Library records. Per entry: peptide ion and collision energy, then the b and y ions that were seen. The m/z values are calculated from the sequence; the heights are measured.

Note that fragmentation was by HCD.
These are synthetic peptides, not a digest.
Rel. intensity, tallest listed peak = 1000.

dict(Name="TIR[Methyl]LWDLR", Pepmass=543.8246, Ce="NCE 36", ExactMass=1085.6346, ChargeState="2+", mz=np.array([175.119,215.139,288.203,385.256,400.227,589.309,684.419,702.393,799.446,912.530]), intensity=np.array([130,30,1000,30,10,30,10,70,640,10]), assignment=["y1","b2","y2","b3","b6^2","y4","b5","y5","b6","b7"])

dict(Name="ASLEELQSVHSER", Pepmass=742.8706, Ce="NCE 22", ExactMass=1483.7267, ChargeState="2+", mz=np.array([159.076,175.119,272.160,304.162,391.194,401.203,478.251,528.253,530.246,542.773,607.294,627.321,643.330,663.836,707.352,714.353,771.388,842.411,858.420,955.496,1084.538,1094.548,1213.581,1310.622]), intensity=np.array([40,180,90,150,670,250,60,970,340,180,430,270,370,640,220,1000,300,840,90,490,390,320,190,120]), assignment=["b2","y1","b3","y2","y3","b4","y8^2","y4","b5","y9^2","y10^2","y5","b6","y11^2","y12^2","y6","b7","y7","b8","y8","y9","b10","y10","b12"])

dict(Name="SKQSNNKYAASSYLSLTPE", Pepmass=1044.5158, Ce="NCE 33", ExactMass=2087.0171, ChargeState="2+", mz=np.array([148.060,216.134,245.113,344.193,346.161,431.225,545.268,546.775,590.291,633.807,659.311,715.339,771.881,772.386,787.406,815.397,922.463,950.469,1021.506,1092.543,1179.575,1266.607,1429.721,1542.755,1629.787]), intensity=np.array([40,70,1000,70,210,20,30,20,20,40,60,60,40,20,70,40,30,50,70,60,50,40,60,40,20]), assignment=["y1","b2","y2","b3","y3","b4","b5","b10^2","b11^2","b12^2","b6","b13^2","b14^2","y14^2","b7","b15^2","b17^2","b8","b9","b10","b11","b12","y13","b14","b15"])

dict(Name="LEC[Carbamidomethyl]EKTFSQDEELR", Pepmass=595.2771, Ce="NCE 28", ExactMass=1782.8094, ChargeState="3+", mz=np.array([175.119,243.134,288.203,395.190,403.165,417.246,438.707,546.288,626.812,661.315,691.333,761.350,771.349,789.374,835.870,876.406,908.418,995.450,1023.474,1124.522,1252.617]), intensity=np.array([30,260,80,10,30,50,20,90,90,210,100,20,1000,70,320,120,20,20,60,100,20]), assignment=["y1","b2","y2","y6^2","b3","y3","y7^2","y4","y10^2","y5","y11^2","b6","y12^2","y6","y13^2","y7","b7","b8","y8","y9","y10"])

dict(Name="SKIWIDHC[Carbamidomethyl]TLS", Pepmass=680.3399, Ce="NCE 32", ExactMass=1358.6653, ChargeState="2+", mz=np.array([106.050,110.071,216.134,219.134,329.218,440.737,480.212,515.298,520.753,571.277,617.271,627.819,732.298,743.409,845.382,880.468,1031.462,1040.498,1144.546]), intensity=np.array([50,80,1000,340,560,60,70,100,120,150,200,80,170,60,170,100,370,120,230]), assignment=["y1","imm(H)","b2","y2","b3","b7^2","y4","b4","b8^2","b9^2","y5","b10^2","y6","b6","y7","b7","y8","b8","y9"])

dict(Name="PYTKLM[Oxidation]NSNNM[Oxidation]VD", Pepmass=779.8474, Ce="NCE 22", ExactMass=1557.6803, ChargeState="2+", mz=np.array([261.123,362.171,380.149,490.266,494.192,590.277,603.350,608.234,649.789,663.794,695.266,713.329,731.321,750.385,809.309,864.428,951.460,956.345,1065.503,1069.429,1179.546,1197.524,1298.572]), intensity=np.array([100,90,80,100,60,100,100,30,30,680,60,1000,30,190,140,80,60,60,70,50,60,30,90]), assignment=["b2","b3","y3","b4","y4","b10^2","b5","y5","y11^2","b11^2","y6","b12^2","y12^2","b6","y7","b7","b8","y8","b9","y9","b10","y10","y11"])

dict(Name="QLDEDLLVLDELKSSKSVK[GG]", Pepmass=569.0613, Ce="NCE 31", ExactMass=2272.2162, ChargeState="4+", mz=np.array([242.150,261.156,357.177,360.224,439.259,447.256,449.921,482.944,486.219,495.801,520.638,560.322,575.351,601.246,617.836,662.383,674.378,714.330,723.912,749.415,780.454,827.415,836.996,877.510,894.509,926.483,990.594,1234.664]), intensity=np.array([50,230,40,40,10,50,20,40,30,40,10,60,20,220,340,30,870,270,1000,130,290,90,30,70,40,10,20,20]), assignment=["b2","y1","b3","y2","y7^2","y3","y11^3","y12^3","b4","y8^2","y13^3","y9^2","y4","b5","y10^2","y5","y11^2","b6","y12^2","y6","y13^2","b7","y14^2","y7","y15^2","b8","y8","y10"])